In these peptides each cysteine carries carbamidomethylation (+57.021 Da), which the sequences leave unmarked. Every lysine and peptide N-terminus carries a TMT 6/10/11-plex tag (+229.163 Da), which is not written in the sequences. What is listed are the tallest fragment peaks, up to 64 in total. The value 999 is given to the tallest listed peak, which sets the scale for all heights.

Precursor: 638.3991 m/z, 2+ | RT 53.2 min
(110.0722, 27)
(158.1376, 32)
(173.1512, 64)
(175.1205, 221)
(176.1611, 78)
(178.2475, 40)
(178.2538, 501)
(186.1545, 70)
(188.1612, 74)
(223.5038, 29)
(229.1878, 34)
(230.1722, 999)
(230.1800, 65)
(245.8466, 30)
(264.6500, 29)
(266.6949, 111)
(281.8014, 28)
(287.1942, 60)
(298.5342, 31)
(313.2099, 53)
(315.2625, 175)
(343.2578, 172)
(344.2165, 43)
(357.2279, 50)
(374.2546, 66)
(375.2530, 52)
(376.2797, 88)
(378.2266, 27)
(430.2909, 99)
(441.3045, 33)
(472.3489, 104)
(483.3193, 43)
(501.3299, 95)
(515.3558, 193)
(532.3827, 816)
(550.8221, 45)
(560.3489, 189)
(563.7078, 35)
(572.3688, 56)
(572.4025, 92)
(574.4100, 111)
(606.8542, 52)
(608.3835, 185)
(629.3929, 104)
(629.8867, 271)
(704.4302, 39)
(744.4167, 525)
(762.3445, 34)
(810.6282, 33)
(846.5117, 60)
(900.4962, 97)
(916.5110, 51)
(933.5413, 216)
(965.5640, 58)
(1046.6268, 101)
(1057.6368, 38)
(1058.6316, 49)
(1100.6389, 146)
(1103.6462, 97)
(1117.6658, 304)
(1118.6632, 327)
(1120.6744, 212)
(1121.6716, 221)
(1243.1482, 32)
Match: LSAAGDKR [confident]
Monoisotopic mass: 1274.7712 Da | Explained intensity: 49% | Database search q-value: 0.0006 | Protein match: Uncharacterized protein (Dhaf_0561, B8FUY2) | Species: Desulfitobacterium hafniense | Order not fixed by the main ion series: none
Fragment ions: 175.1205: y1, 532.3827: y2, 704.4302: y4, 846.5117: y6, 933.5413: y7, 343.2578: b1, 430.2909: b2, 501.3299: b3, 572.3688: b4, 629.3929: b5, 744.4167: b6, 515.3558: y2-NH3, 916.5110: y7-NH3, 483.3193: b3-H2O, 315.2625: a1, 629.8867: prec-NH3²⁺, 230.1722: cleaved tag

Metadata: Taxon: Desulfitobacterium hafniense DCB-2. Conditions of this sample: strain: DCB-2; material: cells; extract: OFF-Gel peptide fraction; fraction: 12. The proteins underwent trypsin digestion. Instrument: Orbitrap Fusion Lumos (fragmentation by HCD).